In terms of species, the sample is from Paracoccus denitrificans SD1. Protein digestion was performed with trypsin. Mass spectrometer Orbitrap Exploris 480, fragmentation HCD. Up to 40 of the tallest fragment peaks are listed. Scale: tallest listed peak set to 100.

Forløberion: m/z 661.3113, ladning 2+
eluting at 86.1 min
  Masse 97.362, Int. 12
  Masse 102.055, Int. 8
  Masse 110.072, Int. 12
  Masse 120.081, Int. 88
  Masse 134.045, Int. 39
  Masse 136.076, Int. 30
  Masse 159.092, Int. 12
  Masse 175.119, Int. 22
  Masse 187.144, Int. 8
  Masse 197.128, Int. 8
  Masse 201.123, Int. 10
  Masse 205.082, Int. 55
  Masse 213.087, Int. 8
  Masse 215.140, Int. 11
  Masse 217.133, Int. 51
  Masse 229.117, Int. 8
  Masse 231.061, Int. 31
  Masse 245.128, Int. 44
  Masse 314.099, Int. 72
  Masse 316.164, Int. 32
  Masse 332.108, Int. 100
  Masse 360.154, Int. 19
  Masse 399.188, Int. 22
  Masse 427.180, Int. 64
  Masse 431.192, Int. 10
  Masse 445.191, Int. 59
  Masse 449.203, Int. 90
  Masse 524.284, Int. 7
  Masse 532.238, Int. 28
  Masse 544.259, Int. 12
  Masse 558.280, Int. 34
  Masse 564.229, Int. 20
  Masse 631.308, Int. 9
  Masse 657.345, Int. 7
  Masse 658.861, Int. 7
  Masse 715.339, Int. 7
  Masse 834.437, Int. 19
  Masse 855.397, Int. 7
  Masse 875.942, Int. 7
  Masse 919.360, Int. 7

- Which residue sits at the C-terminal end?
  Aspartate [D].

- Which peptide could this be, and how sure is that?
  DDTILVTDPFAD
Conf.: almost certain

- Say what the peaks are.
  y(1) = 134.045, y(2) = 205.082, y(4) = 449.203, y(5) = 564.229, b(2) = 231.061, b(3) = 332.108, b(4) = 445.191, b(5) = 558.280, b(6) = 657.345, y(4)-H2O = 431.192, b(3)-H2O = 314.099, b(4)-H2O = 427.180, int(TI-CO) = 187.144, int(TI-H2O) = 197.128, int(VT) = 201.123, int(DP) = 213.087, int(TI) = 215.140, int(PF-CO) = 217.133, int(PF) = 245.128, int(PFA) = 316.164, int(DPF) = 360.154, immonium F = 120.081

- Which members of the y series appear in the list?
  y1, y2, y4 and y5.

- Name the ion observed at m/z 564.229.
  The signal at m/z 564.229 corresponds to y(5), namely the last 5 residues (DPFAD), charge 1+.

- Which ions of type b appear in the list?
  b2, b3, b4, b5 and b6.

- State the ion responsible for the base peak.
  It is b(3) at m/z 332.108: the first 3 residues (DDT), charge 1+.